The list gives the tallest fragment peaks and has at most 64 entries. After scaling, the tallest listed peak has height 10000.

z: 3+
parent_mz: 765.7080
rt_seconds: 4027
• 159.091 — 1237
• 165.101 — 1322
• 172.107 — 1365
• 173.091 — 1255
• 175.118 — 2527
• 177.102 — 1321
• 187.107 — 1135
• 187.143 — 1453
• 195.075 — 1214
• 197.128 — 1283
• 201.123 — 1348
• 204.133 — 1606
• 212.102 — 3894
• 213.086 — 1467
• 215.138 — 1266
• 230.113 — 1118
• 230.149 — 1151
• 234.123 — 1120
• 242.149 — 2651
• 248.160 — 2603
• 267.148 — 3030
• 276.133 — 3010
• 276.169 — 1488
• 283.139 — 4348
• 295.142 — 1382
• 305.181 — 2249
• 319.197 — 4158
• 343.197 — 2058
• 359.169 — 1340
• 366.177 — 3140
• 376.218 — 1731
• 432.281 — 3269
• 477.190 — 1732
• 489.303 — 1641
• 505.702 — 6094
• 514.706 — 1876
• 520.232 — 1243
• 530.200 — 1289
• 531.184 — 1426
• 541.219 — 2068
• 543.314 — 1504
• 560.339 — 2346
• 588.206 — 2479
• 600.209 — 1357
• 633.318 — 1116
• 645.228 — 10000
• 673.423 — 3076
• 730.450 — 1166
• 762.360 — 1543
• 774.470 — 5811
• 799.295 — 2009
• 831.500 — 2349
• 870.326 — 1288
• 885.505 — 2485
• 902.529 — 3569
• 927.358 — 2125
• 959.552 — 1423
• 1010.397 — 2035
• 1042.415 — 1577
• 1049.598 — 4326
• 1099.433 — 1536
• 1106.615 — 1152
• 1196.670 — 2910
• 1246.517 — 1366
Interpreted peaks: 248.160 (y2), 319.197 (y3), 432.281 (y4), 560.339 (y5), 673.423 (y6), 774.470 (y7), 902.529 (y8), 1049.598 (y9), 1196.670 (y10), 212.102 (b2), 530.200 (b5), 645.228 (b6), 799.295 (b8), 927.358 (b9), 1246.517 (b12), 230.149 (y2-H2O), 543.314 (y5-NH3), 885.505 (y8-NH3), 295.142 (b3-H2O), 1010.397 (b10-H2O), 173.091 (internal TA), 187.143 (internal TL-CO), 197.128 (internal TL-H2O), 213.086 (internal DP), 215.138 (internal TL), 230.113 (internal QT), 242.149 (internal LQ), 276.133 (internal FQ), 283.139 (internal PGQ), 343.197 (internal QTL), 366.177 (internal AFF), 531.184 (internal PTGC[+57.0215]D)
Proposed sequence: [+57.0215]-GPTGC[+57.0215]DPGQTAFFQTLQIATK
Certainty: moderate
Observed mass: 2294.102 Da

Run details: organism=Phaeodactylum tricornutum. Sample conditions: material: cells. The digest was prepared with trypsin. MS/MS acquired on Q Exactive Plus.